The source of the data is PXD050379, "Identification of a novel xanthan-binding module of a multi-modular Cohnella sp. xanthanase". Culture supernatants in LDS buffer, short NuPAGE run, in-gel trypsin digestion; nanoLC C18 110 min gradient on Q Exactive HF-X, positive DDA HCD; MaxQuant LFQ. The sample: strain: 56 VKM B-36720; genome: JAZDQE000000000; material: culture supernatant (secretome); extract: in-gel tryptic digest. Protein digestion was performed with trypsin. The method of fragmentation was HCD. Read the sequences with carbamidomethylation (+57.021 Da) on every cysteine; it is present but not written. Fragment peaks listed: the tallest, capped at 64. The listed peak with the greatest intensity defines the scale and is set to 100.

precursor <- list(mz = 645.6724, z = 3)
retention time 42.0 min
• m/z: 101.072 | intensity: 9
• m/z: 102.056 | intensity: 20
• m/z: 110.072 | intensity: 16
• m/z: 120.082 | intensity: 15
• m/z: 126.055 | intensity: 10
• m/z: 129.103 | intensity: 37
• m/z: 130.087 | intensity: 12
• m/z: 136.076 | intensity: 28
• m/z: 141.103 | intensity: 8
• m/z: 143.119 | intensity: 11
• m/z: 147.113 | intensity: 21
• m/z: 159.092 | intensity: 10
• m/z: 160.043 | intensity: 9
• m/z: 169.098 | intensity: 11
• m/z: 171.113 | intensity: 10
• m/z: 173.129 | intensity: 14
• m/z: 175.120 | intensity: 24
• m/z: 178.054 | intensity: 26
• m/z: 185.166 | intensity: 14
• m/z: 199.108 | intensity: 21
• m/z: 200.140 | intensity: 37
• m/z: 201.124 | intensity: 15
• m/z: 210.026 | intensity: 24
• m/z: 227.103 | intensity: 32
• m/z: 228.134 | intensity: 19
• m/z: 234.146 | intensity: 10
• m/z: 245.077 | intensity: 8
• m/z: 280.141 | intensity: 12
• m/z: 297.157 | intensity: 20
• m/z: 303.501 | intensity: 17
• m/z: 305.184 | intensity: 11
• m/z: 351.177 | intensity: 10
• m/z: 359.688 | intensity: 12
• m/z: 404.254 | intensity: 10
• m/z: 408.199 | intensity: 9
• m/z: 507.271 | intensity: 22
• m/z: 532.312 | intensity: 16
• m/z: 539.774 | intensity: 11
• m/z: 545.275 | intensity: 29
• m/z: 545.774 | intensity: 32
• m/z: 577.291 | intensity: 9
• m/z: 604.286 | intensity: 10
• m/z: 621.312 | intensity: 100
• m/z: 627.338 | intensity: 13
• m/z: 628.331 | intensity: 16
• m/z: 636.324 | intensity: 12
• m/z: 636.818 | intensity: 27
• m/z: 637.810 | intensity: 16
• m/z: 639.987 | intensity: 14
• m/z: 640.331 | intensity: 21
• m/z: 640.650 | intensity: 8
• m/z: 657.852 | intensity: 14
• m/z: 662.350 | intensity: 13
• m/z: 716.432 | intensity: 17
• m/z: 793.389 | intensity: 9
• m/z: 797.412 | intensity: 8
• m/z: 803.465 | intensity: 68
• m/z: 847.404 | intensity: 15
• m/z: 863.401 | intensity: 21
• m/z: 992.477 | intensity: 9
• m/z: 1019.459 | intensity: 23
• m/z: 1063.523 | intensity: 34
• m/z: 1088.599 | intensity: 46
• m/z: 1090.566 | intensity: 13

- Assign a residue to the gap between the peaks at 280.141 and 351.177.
  Gap: 71.036 | Match: alanine (A) | Residue mass: 71.037

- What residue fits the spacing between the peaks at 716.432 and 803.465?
  Observed difference: 87.033. Matching residue: serine (S). Residue mass: 87.032.

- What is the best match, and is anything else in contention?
  AAHAGVNPEDGISAIQVASK
How sure: very strong, 99%

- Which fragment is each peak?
  101.072  imm Q
102.056  imm E
110.072  imm H
129.103  y1-H2O
130.087  y1-NH3
147.113  y1
228.134  int AGV
234.146  y2
280.141  b3
305.184  y3
351.177  b4
359.688  b8++
404.254  y4
408.199  b5
507.271  b6
532.312  y5
604.286  b7-NH3
621.312  b7
657.852  y13++
716.432  y7
803.465  y8
847.404  b9
1019.459  b11
1088.599  y11

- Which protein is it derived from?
  Tripeptide aminopeptidase (DFP98_101441, A0A3D9KSV6, Cohnella phaseoli), residues 193 to 212; number of other genes with the same peptide: 1.

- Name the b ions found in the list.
  b3, b4, b5, b6, b7, b8, b9 and b11.

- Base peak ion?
  The peak at m/z 621.312 is assigned to b7, which represents the first 7 residues (AAHAGVN), charge 1+.

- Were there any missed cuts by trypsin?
  Count: 0.